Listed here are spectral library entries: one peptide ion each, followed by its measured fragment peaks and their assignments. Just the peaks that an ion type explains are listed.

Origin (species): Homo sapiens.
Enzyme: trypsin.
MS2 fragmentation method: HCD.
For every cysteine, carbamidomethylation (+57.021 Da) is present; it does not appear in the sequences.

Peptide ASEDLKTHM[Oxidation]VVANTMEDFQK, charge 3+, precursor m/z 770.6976
101.071	30	imm. Q
102.055	32	imm. E
110.071	100	imm. H
120.081	33	imm. F
129.102	65	y1-H2O
130.086	22	y1-NH3
131.082	34	a2
141.066	16	b2-H2O
147.113	39	y1
159.076	52	b2
258.143	20	y2-NH3
270.108	21	b3-H2O
403.145	21	b4
422.238	39	y3
441.718	25	b8^2
483.237	25	internal HM[Oxidation]VV
515.236	75	b9^2
516.231	21	b5
537.266	15	y4
564.774	39	b10^2
614.312	24	b11^2
666.308	26	y5
727.359	21	b7-H2O
797.341	23	y6
898.395	20	y7
1012.443	40	y8
1066.437	15	y9-NH3
1083.478	60	y9
1182.555	25	y10
P(correct): 0.99

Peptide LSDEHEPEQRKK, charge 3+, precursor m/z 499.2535
110.071	3	imm. H
129.102	2	y1-H2O
130.086	2	y1-NH3
147.113	2	y1
173.129	10	a2
201.123	8	b2
249.098	3	internal EH-H2O
267.109	9	internal EH
280.186	2	y4^2
378.142	2	internal EHE-H2O
382.136	2	internal DEH
393.234	9	y6^2
396.151	6	internal EHE
432.548	3	y10^3
448.750	2	y7-H2O^2
461.560	9	y11^3
493.249	3	parent-H2O^3
511.177	6	internal DEHE
526.285	11	y8^2
559.366	7	y4
581.799	7	y9-H2O^2
590.807	20	y9^2
639.811	2	y10-NH3^2
648.319	40	y10^2
682.833	11	y11-H2O^2
683.330	17	y11-H2O^2 13C
691.836	100	y11^2
711.292	6	b6
768.427	2	y6-NH3
785.463	39	y6
914.499	9	y7
P(correct): 0.99